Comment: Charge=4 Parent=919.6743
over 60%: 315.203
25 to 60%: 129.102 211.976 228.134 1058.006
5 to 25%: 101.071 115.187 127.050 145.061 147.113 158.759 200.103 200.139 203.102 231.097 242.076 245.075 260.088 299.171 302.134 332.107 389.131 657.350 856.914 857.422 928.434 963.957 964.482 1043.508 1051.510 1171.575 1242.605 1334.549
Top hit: unassigned

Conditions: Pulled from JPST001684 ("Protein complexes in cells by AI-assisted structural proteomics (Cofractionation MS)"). The biological source of the sample is Bacillus subtilis subsp. subtilis str. 168. The sample: strain: 168. Enzyme used for proteolysis: trypsin. Note that the instrument was Q Exactive.